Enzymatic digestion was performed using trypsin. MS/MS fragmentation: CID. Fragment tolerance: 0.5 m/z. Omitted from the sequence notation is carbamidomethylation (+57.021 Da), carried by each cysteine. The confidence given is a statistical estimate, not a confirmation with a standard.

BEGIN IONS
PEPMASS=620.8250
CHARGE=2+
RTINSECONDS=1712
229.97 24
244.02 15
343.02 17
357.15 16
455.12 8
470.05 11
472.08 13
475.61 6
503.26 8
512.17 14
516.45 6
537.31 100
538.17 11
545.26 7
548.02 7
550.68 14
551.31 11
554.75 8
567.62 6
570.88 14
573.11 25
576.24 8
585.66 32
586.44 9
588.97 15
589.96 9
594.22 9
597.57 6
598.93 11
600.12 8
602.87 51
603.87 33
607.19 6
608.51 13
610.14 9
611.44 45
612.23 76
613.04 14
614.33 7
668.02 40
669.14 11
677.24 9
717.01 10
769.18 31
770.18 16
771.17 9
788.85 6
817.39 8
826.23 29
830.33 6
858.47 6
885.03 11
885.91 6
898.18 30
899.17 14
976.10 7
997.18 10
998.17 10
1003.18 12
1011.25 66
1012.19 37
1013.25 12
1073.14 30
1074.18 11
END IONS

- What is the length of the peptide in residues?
  It contains 11 residues.

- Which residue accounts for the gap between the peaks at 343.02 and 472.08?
  The match is glutamate (E): gap 129.06, residue mass 129.04.

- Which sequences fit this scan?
  TQLETPTPEPK (99%)

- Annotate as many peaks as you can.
  229.97 b(2), 244.02 y(2), 343.02 b(3), 455.12 b(4)-NH3, 470.05 y(4), 472.08 b(4), 573.11 b(5), 611.44 precursor-H2O(2+), 668.02 y(6), 669.14 y(6) M+1, 769.18 y(7), 770.18 y(7) M+1, 898.18 y(8), 899.17 y(8) M+1, 997.18 b(9), 1011.25 y(9), 1012.19 y(9) M+1

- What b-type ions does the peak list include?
  b2, b3, b4, b5 and b9.

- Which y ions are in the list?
  y2, y4, y6, y7, y8 and y9.

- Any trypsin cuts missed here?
  It has none.

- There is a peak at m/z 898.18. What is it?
  The peak at m/z 898.18 is assigned to y(8), which represents the last 8 residues (ETPTPEPK), charge 1+.